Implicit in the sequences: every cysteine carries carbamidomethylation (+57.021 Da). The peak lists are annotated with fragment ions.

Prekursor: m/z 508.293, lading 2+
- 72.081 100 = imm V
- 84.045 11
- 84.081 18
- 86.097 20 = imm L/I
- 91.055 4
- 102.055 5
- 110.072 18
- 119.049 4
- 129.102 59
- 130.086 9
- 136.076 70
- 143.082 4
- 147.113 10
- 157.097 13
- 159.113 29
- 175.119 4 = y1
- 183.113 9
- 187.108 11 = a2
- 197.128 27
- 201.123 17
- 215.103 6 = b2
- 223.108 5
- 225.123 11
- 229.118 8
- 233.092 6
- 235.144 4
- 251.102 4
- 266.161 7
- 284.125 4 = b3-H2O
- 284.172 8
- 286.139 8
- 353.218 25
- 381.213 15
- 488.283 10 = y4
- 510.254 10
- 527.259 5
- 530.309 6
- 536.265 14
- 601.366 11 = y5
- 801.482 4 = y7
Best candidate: VDSLLVVDR (confidence 0.99)
PTMs: none; Elemental formula: C44H78N12O15; Monoisotopic mass: 1014.5710 Da; Intensity explained: 28%; Bond coverage: 4 of 8; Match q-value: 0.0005; Protein: Glycine betaine/carnitine/choline transport ATP-binding protein OpuCA (opuCA, O34992); Location: 280-288; Protein's organism: Bacillus subtilis; Order not shown by the fragments: V1-D2, S3-L4, V6-D8

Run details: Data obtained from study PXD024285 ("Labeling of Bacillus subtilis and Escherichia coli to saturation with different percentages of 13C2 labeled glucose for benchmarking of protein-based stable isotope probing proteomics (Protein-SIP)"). The study covers Escherichia coli and Bacillus subtilis subsp. subtilis 6051-HGW. Conditions of this sample: strain: ATCC 6051; material: cells; medium: Bacillus minimal medium with glucose; treatment: glucose-2-13C labeling; dose: 0% 13C2 glucose (natural abundance). Proteins were subjected to digestion with trypsin. How were the spectra acquired? On Q Exactive Plus, using HCD.